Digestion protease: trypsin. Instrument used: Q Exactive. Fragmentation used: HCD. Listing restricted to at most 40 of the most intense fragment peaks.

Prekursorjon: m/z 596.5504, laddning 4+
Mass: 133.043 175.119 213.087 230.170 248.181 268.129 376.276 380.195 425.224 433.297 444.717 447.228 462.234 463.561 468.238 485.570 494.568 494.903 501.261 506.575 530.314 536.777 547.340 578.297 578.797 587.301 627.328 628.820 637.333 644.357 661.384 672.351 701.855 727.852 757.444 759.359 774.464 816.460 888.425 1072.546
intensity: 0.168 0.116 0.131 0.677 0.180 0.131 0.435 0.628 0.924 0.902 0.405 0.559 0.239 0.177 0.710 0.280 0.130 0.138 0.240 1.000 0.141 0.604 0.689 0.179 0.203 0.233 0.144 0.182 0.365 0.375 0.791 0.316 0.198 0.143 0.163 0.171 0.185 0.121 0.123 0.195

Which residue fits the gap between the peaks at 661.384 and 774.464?
The distance between the peaks is 113.080, which fits the residue mass of leucine or isoleucine (L/I), 113.084.

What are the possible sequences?
1. [TMT6plex]-EREDEIATM[Oxidation]EC[Carbamidomethyl]INNGK[TMT6plex] (prob. 0.90)

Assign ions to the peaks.
133.043 imm C(cam), 230.170 whole tag, 376.276 y1, 380.195 b4²⁺, 433.297 y2, 444.717 b5²⁺, 501.261 b6²⁺, 530.314 y3-NH3, 536.777 b7²⁺, 547.340 y3, 578.297 b8-H2O²⁺, 578.797 b8-H2O²⁺ isotope, 587.301 b8²⁺, 627.328 b3-NH3, 644.357 b3, 661.384 y4, 757.444 y5-NH3, 774.464 y5, 888.425 b5, 1072.546 b7

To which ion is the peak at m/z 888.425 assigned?
For m/z 888.425, the assignment is b5: the first 5 residues (EREDE), charge 1+.

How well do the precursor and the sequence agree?
The deviation from the calculated m/z of 596.5463 is +6.9 ppm.

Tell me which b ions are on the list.
b3, b4, b5, b6, b7 and b8.

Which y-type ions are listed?
y1, y2, y3, y4 and y5.